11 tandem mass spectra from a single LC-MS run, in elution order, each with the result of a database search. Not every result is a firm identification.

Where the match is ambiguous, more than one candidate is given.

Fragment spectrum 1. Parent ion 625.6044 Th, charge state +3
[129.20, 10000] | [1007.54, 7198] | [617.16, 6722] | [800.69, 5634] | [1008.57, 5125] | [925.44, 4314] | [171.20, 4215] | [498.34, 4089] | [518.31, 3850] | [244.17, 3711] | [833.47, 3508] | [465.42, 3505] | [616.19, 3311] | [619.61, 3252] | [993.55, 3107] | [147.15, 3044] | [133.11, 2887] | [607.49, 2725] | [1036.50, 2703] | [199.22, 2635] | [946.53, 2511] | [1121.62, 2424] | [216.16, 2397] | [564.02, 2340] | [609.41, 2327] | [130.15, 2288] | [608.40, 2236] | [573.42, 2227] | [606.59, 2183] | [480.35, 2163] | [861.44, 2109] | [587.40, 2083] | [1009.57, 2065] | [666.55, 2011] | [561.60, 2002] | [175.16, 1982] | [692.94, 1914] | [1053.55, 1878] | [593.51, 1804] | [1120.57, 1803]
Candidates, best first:
* DC(cam)SKEDH(cam)LSEC(cam)VGGPK: doubtful
Annotated peaks:
129.20,y1-H2O
147.15,y1
244.17,y2
465.42,b7(2+)
587.40,y15(3+)
617.16,y6
619.61,parent-H2O(3+)
692.94,y12(2+)
800.69,y14(2+)
833.47,y8
946.53,y9

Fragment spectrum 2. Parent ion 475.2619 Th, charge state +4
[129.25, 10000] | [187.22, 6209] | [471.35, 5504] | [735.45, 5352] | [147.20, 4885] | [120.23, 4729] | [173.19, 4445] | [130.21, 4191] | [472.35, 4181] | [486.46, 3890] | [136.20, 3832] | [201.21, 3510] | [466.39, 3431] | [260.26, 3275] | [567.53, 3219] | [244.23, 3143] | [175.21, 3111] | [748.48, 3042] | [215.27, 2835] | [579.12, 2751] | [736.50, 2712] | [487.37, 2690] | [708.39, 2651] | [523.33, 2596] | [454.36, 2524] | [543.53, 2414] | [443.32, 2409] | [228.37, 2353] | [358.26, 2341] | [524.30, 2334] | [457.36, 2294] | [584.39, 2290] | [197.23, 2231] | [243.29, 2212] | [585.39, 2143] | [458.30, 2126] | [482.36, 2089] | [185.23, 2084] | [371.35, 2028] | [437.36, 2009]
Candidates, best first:
* LKELQEAINDKEPEIK with an M+1 precursor: tentative
Annotated peaks:
129.25,y1-H2O
147.20,y1
260.26,y2
454.36,b8-H2O(2+)
486.46,y4
543.53,y9(2+)
579.12,y10(2+)
584.39,a5 or b15(3+)

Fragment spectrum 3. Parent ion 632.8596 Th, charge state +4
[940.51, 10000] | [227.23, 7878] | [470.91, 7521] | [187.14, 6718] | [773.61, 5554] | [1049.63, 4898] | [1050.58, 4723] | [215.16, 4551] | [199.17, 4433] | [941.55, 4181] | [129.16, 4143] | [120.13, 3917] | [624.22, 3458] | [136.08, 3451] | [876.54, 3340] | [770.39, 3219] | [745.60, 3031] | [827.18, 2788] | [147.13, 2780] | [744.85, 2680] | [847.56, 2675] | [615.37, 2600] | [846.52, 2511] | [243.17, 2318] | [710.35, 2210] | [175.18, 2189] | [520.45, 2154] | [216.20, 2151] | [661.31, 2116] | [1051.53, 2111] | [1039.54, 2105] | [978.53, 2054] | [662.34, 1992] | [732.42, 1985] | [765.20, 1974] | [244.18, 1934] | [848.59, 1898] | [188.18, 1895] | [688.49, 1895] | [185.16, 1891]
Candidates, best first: unassigned

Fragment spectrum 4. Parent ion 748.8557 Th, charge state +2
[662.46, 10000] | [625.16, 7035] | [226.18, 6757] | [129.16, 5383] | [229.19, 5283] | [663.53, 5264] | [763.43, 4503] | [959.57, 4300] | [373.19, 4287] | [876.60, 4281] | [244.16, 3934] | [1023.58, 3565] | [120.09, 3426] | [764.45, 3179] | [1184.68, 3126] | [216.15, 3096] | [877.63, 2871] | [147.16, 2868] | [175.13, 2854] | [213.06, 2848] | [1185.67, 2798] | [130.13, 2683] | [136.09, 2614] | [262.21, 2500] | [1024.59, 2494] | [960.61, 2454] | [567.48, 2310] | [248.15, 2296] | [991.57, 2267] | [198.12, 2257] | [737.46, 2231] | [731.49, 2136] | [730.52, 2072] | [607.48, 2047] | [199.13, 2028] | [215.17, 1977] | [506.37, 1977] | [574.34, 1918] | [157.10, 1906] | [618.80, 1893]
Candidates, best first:
* SC(cam)PQM(ox)LTPFGVSR with an M+1 precursor: confident
Intensity explained: 44%
Protein: Carboxylesterase type B domain-containing protein (A0A913XMN0)
Organism: Exaiptasia diaphana
Annotated peaks:
120.09,imm(F)
157.10,y1-H2O
175.13,y1
244.16,y2-H2O
248.15,b2
262.21,y2
567.48,y10-H2O(2+)
625.16,y11(2+)
662.46,y6
663.53,y6 13C
763.43,y7
876.60,y8
877.63,y8 13C
1023.58,y9
1024.59,y9 13C

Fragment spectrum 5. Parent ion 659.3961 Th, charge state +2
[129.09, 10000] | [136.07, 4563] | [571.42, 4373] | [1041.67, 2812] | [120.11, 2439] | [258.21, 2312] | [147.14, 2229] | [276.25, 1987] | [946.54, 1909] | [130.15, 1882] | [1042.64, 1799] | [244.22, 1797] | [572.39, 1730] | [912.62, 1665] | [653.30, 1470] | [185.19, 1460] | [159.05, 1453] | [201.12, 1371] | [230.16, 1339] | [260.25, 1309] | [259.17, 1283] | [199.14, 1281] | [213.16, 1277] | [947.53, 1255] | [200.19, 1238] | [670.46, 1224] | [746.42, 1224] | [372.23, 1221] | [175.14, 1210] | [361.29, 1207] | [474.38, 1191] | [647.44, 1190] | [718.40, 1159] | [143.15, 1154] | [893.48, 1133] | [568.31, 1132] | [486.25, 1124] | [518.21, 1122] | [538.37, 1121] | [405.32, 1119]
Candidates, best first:
* FKEEIVPITLK with an M+1 precursor: confident
Intensity explained: 51%
Protein: Uncharacterized protein (A0A913XRI4)
Organism: Exaiptasia diaphana
Annotated peaks:
129.09,y1-H2O
147.14,y1
258.21,b2-H2O
260.25,y2
276.25,b2
361.29,y3
405.32,b3
474.38,y4
571.42,y5
572.39,y5 13C
647.44,b5
670.46,y6
746.42,b6
912.62,y8
1041.67,y9
1042.64,y9 13C

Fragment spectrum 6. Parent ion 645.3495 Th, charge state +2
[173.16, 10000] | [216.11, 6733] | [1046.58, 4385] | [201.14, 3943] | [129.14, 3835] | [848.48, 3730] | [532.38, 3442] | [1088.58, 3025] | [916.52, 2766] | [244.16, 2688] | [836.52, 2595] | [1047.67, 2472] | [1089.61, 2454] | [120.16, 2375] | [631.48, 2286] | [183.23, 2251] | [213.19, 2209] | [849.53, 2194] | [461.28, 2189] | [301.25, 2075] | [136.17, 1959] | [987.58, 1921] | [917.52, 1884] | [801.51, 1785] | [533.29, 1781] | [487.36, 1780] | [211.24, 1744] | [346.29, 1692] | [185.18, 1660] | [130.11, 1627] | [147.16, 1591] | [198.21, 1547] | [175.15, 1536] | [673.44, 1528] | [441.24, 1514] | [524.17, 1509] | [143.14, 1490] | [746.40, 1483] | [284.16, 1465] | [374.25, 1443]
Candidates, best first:
* SITADGLVWGAAK with an M+1 precursor: confident
Intensity explained: 44%
Protein: Elongation factor 1-delta (A0A913WZJ5)
Organism: Exaiptasia diaphana
Annotated peaks:
129.14,y1-H2O
147.16,y1
173.16,a2
183.23,b2-H2O
201.14,b2
284.16,b3-H2O
346.29,y4
532.38,y5
631.48,y6
801.51,y8
916.52,y9
917.52,y9 13C
987.58,y10
1088.58,y11
1089.61,y11 13C

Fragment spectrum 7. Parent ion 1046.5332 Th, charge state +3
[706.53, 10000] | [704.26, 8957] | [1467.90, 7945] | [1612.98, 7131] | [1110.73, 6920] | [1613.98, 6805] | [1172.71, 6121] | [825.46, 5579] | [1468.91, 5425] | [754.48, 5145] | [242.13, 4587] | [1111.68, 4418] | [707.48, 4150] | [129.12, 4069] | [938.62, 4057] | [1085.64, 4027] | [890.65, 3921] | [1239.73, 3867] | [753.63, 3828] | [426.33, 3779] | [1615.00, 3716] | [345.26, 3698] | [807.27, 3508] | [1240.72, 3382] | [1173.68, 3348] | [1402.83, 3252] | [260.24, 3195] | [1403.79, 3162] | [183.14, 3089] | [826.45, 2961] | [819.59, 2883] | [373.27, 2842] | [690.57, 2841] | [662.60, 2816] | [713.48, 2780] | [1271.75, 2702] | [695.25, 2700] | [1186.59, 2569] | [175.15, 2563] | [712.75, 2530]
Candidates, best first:
* AAEYLQEHNQGDNAKPVVSFIAGVTAPPGR with an M+1 precursor: fairly confident
Intensity explained: 31%
Protein: Succinate--CoA ligase [ADP/GDP-forming] subunit alpha, mitochondrial (A0A913X3Z6)
Organism: Exaiptasia diaphana
Annotated peaks:
175.15,y1
426.33,y4
754.48,y8
825.46,y9
826.45,y9 13C
938.62,y10
1085.64,y11
1172.71,y12
1173.68,y12 13C
1271.75,y13
1467.90,y15
1468.91,y15 13C

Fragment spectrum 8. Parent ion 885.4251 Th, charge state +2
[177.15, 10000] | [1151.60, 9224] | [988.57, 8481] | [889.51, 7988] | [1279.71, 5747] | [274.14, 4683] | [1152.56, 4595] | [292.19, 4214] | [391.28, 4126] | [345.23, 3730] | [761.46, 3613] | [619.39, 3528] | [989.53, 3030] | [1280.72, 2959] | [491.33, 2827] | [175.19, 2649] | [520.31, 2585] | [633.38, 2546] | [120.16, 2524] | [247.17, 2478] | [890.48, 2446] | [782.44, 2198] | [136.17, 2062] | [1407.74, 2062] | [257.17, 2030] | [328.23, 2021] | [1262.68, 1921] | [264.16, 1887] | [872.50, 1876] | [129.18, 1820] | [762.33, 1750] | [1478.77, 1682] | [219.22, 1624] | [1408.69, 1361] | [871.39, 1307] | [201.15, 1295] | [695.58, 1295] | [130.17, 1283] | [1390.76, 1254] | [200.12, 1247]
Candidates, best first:
* (cam)-FSAQQYVQQLESER: leaning
Annotated peaks:
120.16,imm(F)
136.17,imm(Y)
175.19,y1
177.15,a1
264.16,a2
274.14,b2-H2O
292.19,b2
345.23,b3-H2O
391.28,y3
491.33,b4
520.31,y4
619.39,b5
633.38,y5
695.58,y11-H2O(2+)
761.46,y6
762.33,y6 13C
782.44,b6
872.50,y7-NH3
889.51,y7
890.48,y7 13C
988.57,y8
989.53,y8 13C
1151.60,y9
1152.56,y9 13C
1262.68,y10-NH3
1279.71,y10
1280.72,y10 13C
1390.76,y11-NH3
1407.74,y11
1408.69,y11 13C
1478.77,y12

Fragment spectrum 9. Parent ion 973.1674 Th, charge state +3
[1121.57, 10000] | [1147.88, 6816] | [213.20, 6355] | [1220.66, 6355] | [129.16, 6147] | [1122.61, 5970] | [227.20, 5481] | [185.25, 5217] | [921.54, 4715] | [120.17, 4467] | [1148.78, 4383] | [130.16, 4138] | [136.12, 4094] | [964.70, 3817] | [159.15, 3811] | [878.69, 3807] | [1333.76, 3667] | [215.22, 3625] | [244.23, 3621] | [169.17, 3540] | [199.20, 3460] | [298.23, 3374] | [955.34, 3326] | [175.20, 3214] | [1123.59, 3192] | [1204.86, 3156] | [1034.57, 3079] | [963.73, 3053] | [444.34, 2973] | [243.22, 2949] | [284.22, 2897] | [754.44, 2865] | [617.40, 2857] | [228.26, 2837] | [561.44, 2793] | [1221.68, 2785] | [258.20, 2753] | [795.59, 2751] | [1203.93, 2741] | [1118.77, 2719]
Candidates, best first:
* LVAPEIGSSQNSTWLLVSC(cam)QEGLKGSR with an M+1 precursor: fairly confident
Intensity explained: 45%
Annotated peaks:
159.15,imm(W)
175.20,y1
185.25,a2
213.20,b2
284.22,b3
561.44,y10(2+)
617.40,y6
878.69,y24(3+)
1034.57,y9
1121.57,y10
1122.61,y10 13C
1147.88,y21(2+)
1203.93,y22(2+)
1220.66,y11
1221.68,y11 13C
1333.76,y12

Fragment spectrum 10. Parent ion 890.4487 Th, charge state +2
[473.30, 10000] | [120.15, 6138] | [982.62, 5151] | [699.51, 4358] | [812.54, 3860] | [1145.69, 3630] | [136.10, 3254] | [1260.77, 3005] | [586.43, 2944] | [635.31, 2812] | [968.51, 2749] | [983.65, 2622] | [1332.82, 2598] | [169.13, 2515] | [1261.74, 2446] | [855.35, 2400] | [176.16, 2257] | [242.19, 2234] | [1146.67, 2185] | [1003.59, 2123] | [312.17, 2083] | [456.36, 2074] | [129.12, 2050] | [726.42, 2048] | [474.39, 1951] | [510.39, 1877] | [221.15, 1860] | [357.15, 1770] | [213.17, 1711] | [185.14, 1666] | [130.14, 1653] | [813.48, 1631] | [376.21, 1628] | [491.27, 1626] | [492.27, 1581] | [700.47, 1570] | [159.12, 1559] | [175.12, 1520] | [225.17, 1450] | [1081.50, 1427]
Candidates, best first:
* (cam)-SPDYDYGLILLPGSGR: leaning
* SPD(cam)YDYGLILLPGSGR: doubtful
Annotated peaks (top candidate):
136.10,imm(Y)
175.12,y1
225.17,b2-NH3
242.19,b2
357.15,b3
376.21,y4
456.36,y5-NH3
473.30,y5
474.39,y5 13C
586.43,y6
635.31,b5
699.51,y7
700.47,y7 13C
812.54,y8
813.48,y8 13C
855.35,b7
968.51,b8
982.62,y10
983.65,y10 13C
1081.50,b9
1145.69,y11
1146.67,y11 13C
1260.77,y12
1261.74,y12 13C

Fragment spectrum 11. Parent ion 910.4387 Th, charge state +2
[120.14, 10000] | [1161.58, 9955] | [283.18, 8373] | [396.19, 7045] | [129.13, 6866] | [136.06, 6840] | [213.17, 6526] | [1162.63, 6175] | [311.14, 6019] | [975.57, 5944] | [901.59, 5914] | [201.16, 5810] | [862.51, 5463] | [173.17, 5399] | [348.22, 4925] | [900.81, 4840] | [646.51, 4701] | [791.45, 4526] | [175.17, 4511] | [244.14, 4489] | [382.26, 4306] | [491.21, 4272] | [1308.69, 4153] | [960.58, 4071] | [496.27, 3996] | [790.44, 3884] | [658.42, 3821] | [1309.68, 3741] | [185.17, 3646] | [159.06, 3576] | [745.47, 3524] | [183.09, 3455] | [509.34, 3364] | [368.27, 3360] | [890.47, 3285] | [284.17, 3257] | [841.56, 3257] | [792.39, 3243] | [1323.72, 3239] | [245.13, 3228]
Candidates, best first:
* YFAEFGELTDC(cam)VVIR with an M+1 precursor: confident
Intensity explained: 42%
Protein: RRM domain-containing protein (A0A913Y9J9)
Organism: Exaiptasia diaphana
Annotated peaks:
120.14,imm(F)
175.17,y1
283.18,a2
311.14,b2
382.26,b3
646.51,y5
658.42,b5
862.51,y7
900.81,parent-H2O(2+)
975.57,y8
1161.58,y10
1162.63,y10 13C
1308.69,y11
1309.68,y11 13C

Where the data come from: This one is from Exaiptasia diaphana. The study asks how the identity of the dinoflagellate symbiont (native Breviolum minutum versus non-native Symbiodinium microadriaticum or Durusdinium trenchii) shapes the host proteome and metabolome response of the anemone Aiptasia to heat stress. Inoculated anemones were kept at control temperature or ramped to 32 °C, with 5 replicate jars per symbiont and temperature, and the host fraction was analysed. Conditions of this sample: material: host tissue fraction (symbionts removed). The peptides come from proteins digested with trypsin. Peptides were fragmented with HCD and the spectra were recorded on Orbitrap Fusion Lumos. Fragment tolerance: 0.5 m/z.